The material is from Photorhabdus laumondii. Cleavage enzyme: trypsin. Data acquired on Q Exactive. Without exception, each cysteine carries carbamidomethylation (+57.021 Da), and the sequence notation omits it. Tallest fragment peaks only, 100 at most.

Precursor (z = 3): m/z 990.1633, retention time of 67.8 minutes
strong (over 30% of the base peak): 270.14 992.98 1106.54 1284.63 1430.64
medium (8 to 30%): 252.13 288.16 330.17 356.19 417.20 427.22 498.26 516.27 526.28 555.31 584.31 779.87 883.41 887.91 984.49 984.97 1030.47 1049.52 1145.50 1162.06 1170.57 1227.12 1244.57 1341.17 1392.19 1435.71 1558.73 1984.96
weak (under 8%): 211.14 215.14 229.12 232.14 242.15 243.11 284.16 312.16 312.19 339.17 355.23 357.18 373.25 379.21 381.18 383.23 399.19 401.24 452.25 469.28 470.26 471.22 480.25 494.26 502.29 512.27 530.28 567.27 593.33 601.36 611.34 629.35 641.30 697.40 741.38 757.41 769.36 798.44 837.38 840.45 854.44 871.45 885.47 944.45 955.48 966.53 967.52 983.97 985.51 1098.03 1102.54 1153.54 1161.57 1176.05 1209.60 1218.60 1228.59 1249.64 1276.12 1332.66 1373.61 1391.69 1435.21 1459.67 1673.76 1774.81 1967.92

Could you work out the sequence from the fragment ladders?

The precursor at m/z 990.1633 with charge 3+ has a neutral mass of 2967.468 Da.

y ions in order from the C-terminus, measured from water plus a proton (19.018):
y2 232.14: +213.12 = a gap (could be G + R, or N + V, in either order)
y3 379.21: +147.07 = F
y4 526.28: +147.07 = F
y5 641.30: +115.02 = D
y6 769.36: +128.06 = Q
y7 883.41: +114.05 = N
y8 1030.47: +147.06 = F
y9 1145.50: +115.03 = D
y10 1244.57: +99.07 = V
y11 1373.61: +129.04 = E
y12 1430.64: +57.03 = G
y13 1558.73: +128.09 = K
y14 1673.76: +115.03 = D
y15 1774.81: +101.05 = T
y17 1984.96: +210.15 = a gap (could be L/I + P, in either order)
From the last y ion to the intact peptide (MH+): 983.52 = a gap that this step does not resolve

b ions in order from the N-terminus, measured from a proton (1.007):
b ion 288.16: +287.15 = a gap (could be M + R, in either order)
b ion 401.24: +113.08 = L/I
b ion 516.27: +115.03 = D
b ion 629.35: +113.08 = L/I
b ion 757.41: +128.06 = Q
b ion 871.45: +114.04 = N

b 871.45 plus y 1984.96 differs from the neutral mass plus two protons by 113.07 = L/I

Result: {287.15}LDLQNL{210.15}TDKGEVDFNQDFF{213.12}, incomplete where a mass is shown. Read L as L or I.

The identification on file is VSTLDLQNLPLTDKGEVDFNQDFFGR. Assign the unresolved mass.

287.15: VST, 287.148 by calculation
210.15: PL, 210.137 by calculation
213.12: GR, 213.123 by calculation
Its calculated mass is 2967.461 Da, and the precursor gives 2967.468.

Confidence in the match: very strong
Fragment ions:
| m/z | ion |
|---|---|
| 232.14 | y2 |
| 379.21 | y3 |
| 526.28 | y4 |
| 641.30 | y5 |
| 769.36 | y6 |
| 883.41 | y7 |
| 1030.47 | y8 |
| 1145.50 | y9 |
| 1244.57 | y10 |
| 1373.61 | y11 |
| 1430.64 | y12 |
| 1558.73 | y13 |
| 779.87 | y13^2 |
| 1673.76 | y14 |
| 837.38 | y14^2 |
| 1774.81 | y15 |
| 887.91 | y15^2 |
| 944.45 | y16^2 |
| 1984.96 | y17 |
| 992.98 | y17^2 |
| 1049.52 | y18^2 |
| 1106.54 | y19^2 |
| 1170.57 | y20^2 |
| 1227.12 | y21^2 |
| 1284.63 | y22^2 |
| 1341.17 | y23^2 |
| 1391.69 | y24^2 |
| 1435.21 | y25^2 |
| 288.16 | b3 |
| 401.24 | b4 |
| 516.27 | b5 |
| 629.35 | b6 |
| 757.41 | b7 |
| 871.45 | b8 |
| 798.44 | b15^2 |
| 1967.92 | y17-17 |
| 983.97 | y17-18^2 |
| 1098.03 | y19-17^2 |
| 1161.57 | y20-18^2 |
| 1162.06 | y20-17^2 |
| 1218.60 | y21-17^2 |
| 1332.66 | y23-17^2 |
| 270.14 | b3-18 |
| 383.23 | b4-18 |
| 498.26 | b5-18 |
| 611.34 | b6-18 |
| 966.53 | b9-18 |
| 967.52 | b9-17 |
| 373.25 | a4 |
| 601.36 | a6 |
| 984.49 | p-17^3 |
| 211.14 | internal-LP |
| 215.14 | internal-TL |
| 229.12 | internal-LD |
| 242.15 | internal-LQ |
| 243.11 | internal-QN |
| 312.16 | internal-TLD-18 |
| 312.19 | internal-PLT |
| 330.17 | internal-TLD |
| 356.19 | internal-LQN |
| 357.18 | internal-DLQ |
| 417.20 | internal-STLD |
| 427.22 | internal-PLTD |
| 469.28 | internal-LQNL |
| 470.26 | internal-LDLQ |
| 471.22 | internal-DLQN |
| 555.31 | internal-PLTDK |
| 1392.19 | y24^2+i |
| 1435.71 | y25^2+i |